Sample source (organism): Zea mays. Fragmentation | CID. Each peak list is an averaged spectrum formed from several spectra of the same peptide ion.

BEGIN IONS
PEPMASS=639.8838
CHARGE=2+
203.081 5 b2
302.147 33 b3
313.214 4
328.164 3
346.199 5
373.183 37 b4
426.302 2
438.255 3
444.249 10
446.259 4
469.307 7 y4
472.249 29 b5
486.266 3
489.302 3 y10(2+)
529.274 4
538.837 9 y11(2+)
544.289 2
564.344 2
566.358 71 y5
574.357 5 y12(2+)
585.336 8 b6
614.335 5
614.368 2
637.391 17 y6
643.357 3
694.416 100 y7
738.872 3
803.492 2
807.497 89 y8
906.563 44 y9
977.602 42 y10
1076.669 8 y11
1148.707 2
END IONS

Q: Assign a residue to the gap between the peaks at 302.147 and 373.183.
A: The gap is 71.036, which matches alanine (A), residue mass 71.037.

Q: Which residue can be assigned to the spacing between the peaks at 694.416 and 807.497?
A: The step is 113.081; leucine or isoleucine (L/I) has residue mass 113.084 and matches it.

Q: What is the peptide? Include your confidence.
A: MAVAVIGAPPKPK (prob. 0.99)

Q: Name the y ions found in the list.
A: y4, y5, y6, y7, y8, y9, y10, y11 and y12.

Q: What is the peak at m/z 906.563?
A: At m/z 906.563: y9, corresponding to the last 9 residues (VIGAPPKPK), charge 1+.

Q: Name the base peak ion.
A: The peak at m/z 694.416 is y7: the last 7 residues (GAPPKPK), charge 1+.

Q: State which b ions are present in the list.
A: b2, b3, b4, b5 and b6.